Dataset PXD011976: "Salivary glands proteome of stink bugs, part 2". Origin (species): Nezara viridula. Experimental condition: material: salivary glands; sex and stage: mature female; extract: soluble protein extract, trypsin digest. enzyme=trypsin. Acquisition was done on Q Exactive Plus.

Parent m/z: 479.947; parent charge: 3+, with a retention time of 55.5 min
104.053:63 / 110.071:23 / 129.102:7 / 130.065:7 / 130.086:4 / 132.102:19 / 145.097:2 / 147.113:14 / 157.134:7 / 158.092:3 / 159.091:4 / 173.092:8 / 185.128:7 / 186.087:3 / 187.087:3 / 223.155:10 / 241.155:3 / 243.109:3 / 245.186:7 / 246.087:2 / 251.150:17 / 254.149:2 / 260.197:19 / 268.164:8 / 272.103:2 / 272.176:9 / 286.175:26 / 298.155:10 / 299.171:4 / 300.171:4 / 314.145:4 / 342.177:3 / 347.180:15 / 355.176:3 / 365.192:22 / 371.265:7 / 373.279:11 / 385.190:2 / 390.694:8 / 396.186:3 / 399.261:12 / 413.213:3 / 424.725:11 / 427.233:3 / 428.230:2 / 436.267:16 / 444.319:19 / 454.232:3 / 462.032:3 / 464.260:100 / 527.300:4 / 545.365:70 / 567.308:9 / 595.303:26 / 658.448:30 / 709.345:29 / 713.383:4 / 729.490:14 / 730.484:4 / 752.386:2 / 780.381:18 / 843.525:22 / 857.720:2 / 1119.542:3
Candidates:
#1 HINVMNAITALLK	99%
Bonds covered: 11 of 12 | Protein: Ribosomal L1 domain-containing protein 1 (NEZAVI_LOCUS1153, A0A9P0H034) | Residues: 292-304 | Order not shown by the fragments: H1-I2
Fragment assignments:
464.26 → b4
545.37 → y5
104.05 → imm M
658.45 → y6
709.35 → b6
595.30 → b5
286.18 → int AIT
110.07 → imm H
843.53 → y8
365.19 → b3
260.20 → y2
444.32 → y4
780.38 → b7
251.15 → b2
436.27 → a4
347.18 → b3-H2O
729.49 → y7
147.11 → y1
399.26 → int ITAL
373.28 → y3
298.16 → b5 2+
223.16 → a2
567.31 → a5
268.16 → int AIT-H2O
390.69 → b7 2+
173.09 → int TA
185.13 → int AI
129.10 → y1-H2O
157.13 → int AI-CO
130.09 → y1-NH3
299.17 → int NAI
186.09 → int NA
355.18 → b6 2+
158.09 → int NA-CO
752.39 → a7
145.10 → int TA-CO